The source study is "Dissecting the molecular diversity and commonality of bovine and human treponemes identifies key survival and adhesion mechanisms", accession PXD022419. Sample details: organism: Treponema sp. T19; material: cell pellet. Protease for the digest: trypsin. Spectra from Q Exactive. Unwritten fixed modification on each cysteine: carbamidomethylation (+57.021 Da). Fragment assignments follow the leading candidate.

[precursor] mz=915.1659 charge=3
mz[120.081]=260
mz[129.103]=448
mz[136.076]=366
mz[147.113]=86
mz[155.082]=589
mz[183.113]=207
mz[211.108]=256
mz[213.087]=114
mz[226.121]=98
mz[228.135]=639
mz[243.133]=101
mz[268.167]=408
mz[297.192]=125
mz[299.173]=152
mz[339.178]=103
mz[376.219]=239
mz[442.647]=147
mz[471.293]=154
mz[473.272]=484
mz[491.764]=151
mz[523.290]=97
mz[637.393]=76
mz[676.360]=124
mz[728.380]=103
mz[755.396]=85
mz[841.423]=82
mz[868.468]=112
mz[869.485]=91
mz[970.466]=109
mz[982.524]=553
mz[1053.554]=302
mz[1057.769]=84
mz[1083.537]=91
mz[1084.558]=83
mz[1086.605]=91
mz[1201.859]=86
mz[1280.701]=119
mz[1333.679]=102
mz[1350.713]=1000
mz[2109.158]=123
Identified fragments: [(147.113, "y1"), (376.219, "y3"), (523.290, "y4"), (841.423, "y7"), (970.466, "y8"), (1350.713, "y12"), (228.135, "b2"), (982.524, "b9"), (491.764, "b9^2"), (1280.701, "b12"), (129.103, "y1-H2O"), (1333.679, "y12-NH3"), (211.108, "b2-NH3"), (297.192, "a3"), (155.082, "internal PG"), (243.133, "internal LE"), (268.167, "internal IPG"), (299.173, "internal LNA"), (120.081, "imm. F")]
Sequence: INPAKLESELNAIPGIIENGFFTQK
Confidence: 0.90
Monoisotopic mass: 2742.4592 Da
Intensity explained: 64%
Backbone bonds with an ion: 9 of 24
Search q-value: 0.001
From protein: Ribose-5-phosphate isomerase A (rpiA, A0AA87TEU0)
Neutral mass: 2742.476 Da
Order taken from the database: I1-N2, P3-E9, L10-A12, P14-I17, N19-F21, T23-Q24